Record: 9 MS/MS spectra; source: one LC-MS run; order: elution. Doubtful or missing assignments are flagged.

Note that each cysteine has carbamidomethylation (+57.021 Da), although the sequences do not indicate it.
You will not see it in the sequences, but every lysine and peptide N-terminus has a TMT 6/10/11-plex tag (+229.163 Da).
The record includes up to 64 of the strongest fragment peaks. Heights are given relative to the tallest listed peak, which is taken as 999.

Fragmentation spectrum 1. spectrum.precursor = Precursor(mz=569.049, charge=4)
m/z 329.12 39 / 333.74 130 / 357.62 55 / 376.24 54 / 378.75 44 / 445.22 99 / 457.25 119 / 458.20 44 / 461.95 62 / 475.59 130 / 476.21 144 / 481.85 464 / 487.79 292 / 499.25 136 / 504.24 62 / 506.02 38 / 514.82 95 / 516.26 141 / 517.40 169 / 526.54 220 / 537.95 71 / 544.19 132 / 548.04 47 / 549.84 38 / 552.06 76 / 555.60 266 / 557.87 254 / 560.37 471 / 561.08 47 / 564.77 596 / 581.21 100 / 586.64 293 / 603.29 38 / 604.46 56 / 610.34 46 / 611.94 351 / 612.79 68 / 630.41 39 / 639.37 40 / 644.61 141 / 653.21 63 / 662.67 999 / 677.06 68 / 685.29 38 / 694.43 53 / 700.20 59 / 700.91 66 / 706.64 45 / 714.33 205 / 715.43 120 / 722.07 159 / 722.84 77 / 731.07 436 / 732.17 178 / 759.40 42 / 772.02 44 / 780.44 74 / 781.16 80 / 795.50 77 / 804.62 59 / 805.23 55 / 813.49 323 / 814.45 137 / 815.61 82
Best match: VQEQVHTLLSQDQAQAAR plus a sodium ion in place of a proton (+21.982 Da), site not determined
ID confidence: probable, 90%
Explained peaks: 445.22 (y4) | 516.26 (y5) | 644.61 (y6) | 555.60 (y10^2) | 611.94 (y11^2) | 662.67 (y12^2) | 731.07 (y13^2) | 487.79 (y13^3) | 780.44 (y14^2) | 329.12 (b1) | 457.25 (b2) | 714.33 (b4) | 813.49 (b5) | 526.54 (b7^2) | 795.50 (b5-H2O) | 564.77 (prec-H2O^4) | 458.20 (b2 iso1) | 715.43 (b4 iso1) | 814.45 (b5 iso1)

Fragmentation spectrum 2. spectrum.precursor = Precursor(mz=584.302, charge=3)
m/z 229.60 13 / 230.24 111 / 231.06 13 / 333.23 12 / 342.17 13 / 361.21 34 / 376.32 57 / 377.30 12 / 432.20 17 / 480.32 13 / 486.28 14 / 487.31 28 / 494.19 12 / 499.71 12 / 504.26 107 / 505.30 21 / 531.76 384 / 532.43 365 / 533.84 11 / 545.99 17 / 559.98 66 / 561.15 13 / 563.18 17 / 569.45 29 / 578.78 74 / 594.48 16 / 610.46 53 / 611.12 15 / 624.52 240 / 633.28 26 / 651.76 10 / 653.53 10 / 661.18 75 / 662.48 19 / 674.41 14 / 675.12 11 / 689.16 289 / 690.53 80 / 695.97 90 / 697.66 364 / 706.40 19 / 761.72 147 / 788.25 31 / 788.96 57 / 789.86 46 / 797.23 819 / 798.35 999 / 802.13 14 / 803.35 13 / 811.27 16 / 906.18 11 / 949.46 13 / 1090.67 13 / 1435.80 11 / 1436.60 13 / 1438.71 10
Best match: MAQELYMEQK and a sodium ion in place of a proton (+21.982 Da), position not fixed by the fragments
ID confidence: probable, 90%
Explained peaks: 376.32 (y1) | 504.26 (y2) | 531.76 (y6^2) | 695.97 (y9^2) | 361.21 (b1) | 689.16 (b4) | 624.52 (b8^2) | 487.31 (y2-NH3) | 661.18 (a4) | 377.30 (y1 iso1) | 505.30 (y2 iso1)

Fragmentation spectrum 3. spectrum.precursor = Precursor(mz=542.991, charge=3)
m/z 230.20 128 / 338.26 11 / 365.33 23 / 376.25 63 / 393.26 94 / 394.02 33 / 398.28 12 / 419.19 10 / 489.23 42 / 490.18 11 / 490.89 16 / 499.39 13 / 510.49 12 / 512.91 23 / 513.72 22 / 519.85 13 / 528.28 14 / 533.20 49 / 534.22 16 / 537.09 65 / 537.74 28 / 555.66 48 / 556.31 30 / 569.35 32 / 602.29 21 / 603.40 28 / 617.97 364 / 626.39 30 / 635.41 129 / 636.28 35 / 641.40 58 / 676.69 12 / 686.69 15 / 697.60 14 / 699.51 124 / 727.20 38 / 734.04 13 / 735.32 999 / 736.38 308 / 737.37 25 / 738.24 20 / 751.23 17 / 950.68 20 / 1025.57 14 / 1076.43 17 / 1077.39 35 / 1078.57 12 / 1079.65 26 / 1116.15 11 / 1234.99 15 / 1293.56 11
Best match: YPIREDLLK plus a sodium ion in place of a proton (+21.982 Da), site not determined
ID confidence: probable, 90%
Explained peaks: 376.25 (y1) | 489.23 (y2) | 602.29 (y3) | 512.91 (y6^2) | 569.35 (y7^2) | 617.97 (y8^2) | 393.26 (b1) | 603.40 (b3) | 1025.57 (b6) | 626.39 (b8^2) | 699.51 (y4-H2O) | 365.33 (a1) | 537.09 (prec-H2O^3)

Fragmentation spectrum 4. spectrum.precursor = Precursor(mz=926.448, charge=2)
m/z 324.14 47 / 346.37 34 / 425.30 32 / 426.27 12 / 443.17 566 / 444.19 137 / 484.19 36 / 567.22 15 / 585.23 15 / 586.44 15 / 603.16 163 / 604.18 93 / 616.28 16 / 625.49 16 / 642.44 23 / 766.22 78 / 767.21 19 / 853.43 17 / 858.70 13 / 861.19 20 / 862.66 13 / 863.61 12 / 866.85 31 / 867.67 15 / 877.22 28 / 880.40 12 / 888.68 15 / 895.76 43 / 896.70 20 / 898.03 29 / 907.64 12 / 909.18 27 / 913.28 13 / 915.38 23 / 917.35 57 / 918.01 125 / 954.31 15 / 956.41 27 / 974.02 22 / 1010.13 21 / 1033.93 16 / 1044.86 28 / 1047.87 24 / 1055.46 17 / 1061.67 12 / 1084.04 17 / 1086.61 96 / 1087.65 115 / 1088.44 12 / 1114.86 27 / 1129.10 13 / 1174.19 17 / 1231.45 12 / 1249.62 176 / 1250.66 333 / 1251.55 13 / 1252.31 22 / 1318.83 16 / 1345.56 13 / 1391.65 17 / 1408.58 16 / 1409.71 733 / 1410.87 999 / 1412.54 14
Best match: EGILSDEIYCPPET
ID confidence: probable, 90%
Bond coverage: 5 of 13; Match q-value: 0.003; Residues whose order the peaks leave open: E1-L4, S5-I8, P12-T14
Explained peaks: 346.37 (y3) | 443.17 (y4) | 603.16 (y5) | 766.22 (y6) | 642.44 (b4) | 1086.61 (b8) | 1249.62 (b9) | 1409.71 (b10) | 425.30 (y4-H2O) | 956.41 (b7-NH3) | 917.35 (prec-H2O^2) | 426.27 (y4-H2O iso1) | 444.19 (y4 iso1) | 767.21 (y6 iso1)

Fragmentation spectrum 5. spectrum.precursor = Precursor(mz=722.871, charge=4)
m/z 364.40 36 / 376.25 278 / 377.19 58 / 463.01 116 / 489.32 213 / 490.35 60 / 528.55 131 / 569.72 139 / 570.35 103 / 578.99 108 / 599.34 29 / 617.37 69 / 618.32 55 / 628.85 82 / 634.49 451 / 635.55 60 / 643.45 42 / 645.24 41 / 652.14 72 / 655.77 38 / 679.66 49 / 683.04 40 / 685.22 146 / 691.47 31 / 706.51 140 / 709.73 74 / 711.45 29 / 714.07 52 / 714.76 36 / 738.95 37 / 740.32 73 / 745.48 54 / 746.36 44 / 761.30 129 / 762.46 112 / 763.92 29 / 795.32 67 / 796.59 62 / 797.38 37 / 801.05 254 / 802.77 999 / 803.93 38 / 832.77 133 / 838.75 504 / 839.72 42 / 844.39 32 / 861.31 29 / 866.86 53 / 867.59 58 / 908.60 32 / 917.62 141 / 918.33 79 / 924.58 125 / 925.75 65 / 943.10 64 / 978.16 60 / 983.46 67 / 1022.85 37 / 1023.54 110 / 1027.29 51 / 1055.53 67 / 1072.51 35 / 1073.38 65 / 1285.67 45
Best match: unknown

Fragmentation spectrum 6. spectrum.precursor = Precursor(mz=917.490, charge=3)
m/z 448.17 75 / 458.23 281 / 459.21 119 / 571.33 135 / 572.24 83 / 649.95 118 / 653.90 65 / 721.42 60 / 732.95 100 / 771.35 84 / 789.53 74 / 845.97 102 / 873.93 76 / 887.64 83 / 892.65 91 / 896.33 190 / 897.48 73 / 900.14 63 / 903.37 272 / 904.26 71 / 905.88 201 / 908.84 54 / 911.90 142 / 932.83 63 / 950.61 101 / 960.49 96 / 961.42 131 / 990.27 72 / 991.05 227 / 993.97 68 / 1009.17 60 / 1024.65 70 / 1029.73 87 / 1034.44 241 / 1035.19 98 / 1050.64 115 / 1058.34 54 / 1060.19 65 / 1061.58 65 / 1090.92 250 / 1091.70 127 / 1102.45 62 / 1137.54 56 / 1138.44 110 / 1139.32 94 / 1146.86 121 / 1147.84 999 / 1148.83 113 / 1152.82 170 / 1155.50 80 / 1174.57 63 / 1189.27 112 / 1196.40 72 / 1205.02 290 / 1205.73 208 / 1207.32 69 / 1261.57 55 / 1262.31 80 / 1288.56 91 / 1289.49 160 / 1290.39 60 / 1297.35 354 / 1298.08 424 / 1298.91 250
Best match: no peptide assigned

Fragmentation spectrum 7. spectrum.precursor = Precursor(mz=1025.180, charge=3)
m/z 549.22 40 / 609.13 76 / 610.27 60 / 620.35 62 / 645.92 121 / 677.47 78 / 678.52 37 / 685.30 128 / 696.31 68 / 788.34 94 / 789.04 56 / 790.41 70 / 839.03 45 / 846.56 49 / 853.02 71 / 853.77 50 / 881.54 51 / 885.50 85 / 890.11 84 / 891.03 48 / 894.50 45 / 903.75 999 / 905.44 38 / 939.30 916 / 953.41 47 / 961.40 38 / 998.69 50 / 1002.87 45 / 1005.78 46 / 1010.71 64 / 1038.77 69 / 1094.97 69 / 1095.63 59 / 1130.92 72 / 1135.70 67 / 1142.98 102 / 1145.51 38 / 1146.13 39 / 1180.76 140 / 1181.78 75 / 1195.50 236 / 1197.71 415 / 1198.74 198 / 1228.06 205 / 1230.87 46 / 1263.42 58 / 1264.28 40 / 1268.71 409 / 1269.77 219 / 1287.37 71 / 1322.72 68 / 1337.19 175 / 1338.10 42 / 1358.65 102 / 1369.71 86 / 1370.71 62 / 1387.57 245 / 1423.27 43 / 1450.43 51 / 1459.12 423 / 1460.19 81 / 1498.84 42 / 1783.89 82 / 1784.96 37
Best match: ATFAGLYSLDVGEEGDQAIAEALAAPSR, carrying a sodium ion in place of a proton (+21.982 Da) at an undetermined site
ID confidence: probable, 90%
Explained peaks: 885.50 (y9) | 998.69 (y10) | 1197.71 (y12) | 1369.71 (y14) | 1498.84 (y15) | 903.75 (y18^2) | 1142.98 (y22^2) | 1228.06 (y24^2) | 1263.42 (y25^2) | 1387.57 (y27^2) | 549.22 (b3) | 620.35 (b4) | 677.47 (b5) | 790.41 (b6) | 953.41 (b7) | 1268.71 (b10) | 788.34 (b13^2) | 853.02 (b14^2) | 881.54 (b15^2) | 939.30 (b16^2) | 1038.77 (b18^2) | 1094.97 (b19^2) | 1195.50 (b21^2) | 1287.37 (b23^2) | 1322.72 (b24^2) | 1358.65 (b25^2) | 1450.43 (b27^2) | 1180.76 (y12-NH3) | 894.50 (y18-H2O^2) | 1135.70 (b9-H2O) | 685.30 (y14^2 or y7) | 678.52 (b5 iso1) | 1181.78 (y12-NH3 iso1) | 1198.74 (y12 iso1) | 1269.77 (b10 iso1) | 1370.71 (y14 iso1)

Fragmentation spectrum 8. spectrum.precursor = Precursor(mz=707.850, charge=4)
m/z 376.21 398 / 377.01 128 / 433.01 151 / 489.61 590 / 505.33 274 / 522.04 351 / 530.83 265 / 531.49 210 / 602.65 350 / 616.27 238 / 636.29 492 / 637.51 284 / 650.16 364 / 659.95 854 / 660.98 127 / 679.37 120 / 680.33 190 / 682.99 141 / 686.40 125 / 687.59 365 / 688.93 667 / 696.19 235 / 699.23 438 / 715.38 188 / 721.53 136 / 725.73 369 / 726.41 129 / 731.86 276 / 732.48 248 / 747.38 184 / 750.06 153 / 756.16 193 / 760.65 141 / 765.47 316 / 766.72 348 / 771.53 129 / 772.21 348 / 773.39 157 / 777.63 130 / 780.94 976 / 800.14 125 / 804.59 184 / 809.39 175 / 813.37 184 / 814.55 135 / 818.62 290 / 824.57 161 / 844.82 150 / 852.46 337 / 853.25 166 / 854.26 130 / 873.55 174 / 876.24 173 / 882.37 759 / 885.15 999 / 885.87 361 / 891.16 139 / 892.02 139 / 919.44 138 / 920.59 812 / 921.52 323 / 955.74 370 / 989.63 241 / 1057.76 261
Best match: DASIVGFFDDSFSEAHSEFLK with a sodium ion in place of a proton (+21.982 Da) (unlocalised)
ID confidence: probable, 90%
Explained peaks: 376.21 (y1) | 636.29 (y3) | 765.47 (y4) | 852.46 (y5) | 989.63 (y6) | 530.83 (y7^2) | 766.72 (y11^2) | 824.57 (y12^2) | 882.37 (y13^2) | 955.74 (y14^2) | 1057.76 (y16^2) | 616.27 (b4) | 715.38 (b5) | 772.21 (b6) | 919.44 (b7) | 809.39 (b13^2) | 885.15 (b14^2) | 920.59 (b15^2) | 747.38 (y4-H2O) | 377.01 (y1 iso1) | 773.39 (b6 iso1)

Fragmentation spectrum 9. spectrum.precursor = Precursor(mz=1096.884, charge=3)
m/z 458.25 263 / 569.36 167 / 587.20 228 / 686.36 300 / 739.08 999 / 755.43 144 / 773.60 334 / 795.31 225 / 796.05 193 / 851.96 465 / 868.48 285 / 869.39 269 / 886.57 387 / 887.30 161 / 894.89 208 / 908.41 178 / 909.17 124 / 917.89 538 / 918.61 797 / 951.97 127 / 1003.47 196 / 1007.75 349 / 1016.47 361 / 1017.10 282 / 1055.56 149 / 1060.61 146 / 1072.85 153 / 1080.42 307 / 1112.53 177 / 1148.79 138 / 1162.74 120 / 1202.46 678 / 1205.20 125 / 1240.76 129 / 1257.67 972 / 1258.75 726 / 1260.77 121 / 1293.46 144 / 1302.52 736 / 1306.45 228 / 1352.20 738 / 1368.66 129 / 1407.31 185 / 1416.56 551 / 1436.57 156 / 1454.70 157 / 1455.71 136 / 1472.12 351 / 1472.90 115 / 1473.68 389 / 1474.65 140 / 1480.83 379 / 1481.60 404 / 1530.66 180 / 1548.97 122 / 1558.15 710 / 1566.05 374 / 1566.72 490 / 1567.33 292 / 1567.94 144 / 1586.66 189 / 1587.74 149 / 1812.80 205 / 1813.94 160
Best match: no confident match

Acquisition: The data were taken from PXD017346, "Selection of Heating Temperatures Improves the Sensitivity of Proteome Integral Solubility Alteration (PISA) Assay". The sample was prepared from Homo sapiens. The sample: material: cell line lysate. enzyme=trypsin. Fragmentation was carried out by CID, with Orbitrap Fusion as the instrument. Fragment tolerance: 0.5 m/z.